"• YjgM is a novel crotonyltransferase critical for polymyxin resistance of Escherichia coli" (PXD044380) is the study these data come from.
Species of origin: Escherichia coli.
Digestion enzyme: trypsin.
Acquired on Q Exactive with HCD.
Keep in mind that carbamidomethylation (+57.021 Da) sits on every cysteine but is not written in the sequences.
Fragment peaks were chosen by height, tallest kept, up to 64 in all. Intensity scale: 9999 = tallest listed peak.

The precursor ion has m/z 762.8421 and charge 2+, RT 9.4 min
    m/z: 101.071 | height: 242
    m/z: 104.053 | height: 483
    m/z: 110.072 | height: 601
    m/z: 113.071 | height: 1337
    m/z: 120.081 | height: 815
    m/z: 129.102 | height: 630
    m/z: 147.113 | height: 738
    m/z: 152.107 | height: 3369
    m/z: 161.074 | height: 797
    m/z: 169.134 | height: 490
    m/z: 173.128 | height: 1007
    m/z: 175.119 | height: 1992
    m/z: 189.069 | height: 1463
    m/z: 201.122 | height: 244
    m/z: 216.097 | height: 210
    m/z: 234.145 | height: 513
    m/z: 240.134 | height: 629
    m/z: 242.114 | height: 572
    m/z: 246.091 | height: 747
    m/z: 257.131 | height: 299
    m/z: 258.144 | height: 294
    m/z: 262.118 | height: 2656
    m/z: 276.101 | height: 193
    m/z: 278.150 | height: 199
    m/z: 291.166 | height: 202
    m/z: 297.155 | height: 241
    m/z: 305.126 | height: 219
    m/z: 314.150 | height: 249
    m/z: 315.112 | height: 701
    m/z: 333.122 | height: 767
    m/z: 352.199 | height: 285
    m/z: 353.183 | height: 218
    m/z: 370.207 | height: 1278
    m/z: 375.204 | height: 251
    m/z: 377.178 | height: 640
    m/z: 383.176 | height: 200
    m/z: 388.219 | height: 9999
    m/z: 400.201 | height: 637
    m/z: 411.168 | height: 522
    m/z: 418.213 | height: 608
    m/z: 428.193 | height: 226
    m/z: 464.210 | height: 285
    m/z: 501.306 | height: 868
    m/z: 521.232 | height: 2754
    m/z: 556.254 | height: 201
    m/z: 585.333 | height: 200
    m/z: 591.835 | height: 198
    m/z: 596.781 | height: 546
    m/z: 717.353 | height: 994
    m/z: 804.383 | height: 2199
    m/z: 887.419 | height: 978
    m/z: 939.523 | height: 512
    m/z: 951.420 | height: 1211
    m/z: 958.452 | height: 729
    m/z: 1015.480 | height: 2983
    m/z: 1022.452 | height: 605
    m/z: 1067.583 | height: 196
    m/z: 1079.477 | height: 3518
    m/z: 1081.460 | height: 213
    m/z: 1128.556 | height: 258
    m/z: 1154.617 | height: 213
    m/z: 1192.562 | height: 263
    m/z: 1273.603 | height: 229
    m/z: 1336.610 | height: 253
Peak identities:
mz,ion
175.119,y1
377.178,y3
464.210,y4
521.232,y5
717.353,y6
804.383,y7
951.420,y8
1022.452,y9
1079.477,y10
1192.562,y11
596.781,y11++
1336.610,y13
189.069,b2
246.091,b3
333.122,b4
887.419,y8-CH4SO
958.452,y9-CH4SO
1015.480,y10-CH4SO
315.112,b4-H2O
428.193,b5-H2O
556.254,b7-H2O
161.074,a2
305.126,a4
240.134,internal GSL-H2O
258.144,internal GSL
276.101,internal MGS
104.053,imm M
Top candidate: GMGSLGAM[+15.9949]SK[+68.0262]GSSDR (confidence 0.99)
Precursor error: -0.8 ppm; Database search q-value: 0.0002; Protein match: Inosine-5'-monophosphate dehydrogenase (guaB, P0ADG8); Residues: 387-401; Precursor neutral mass: 1523.670 Da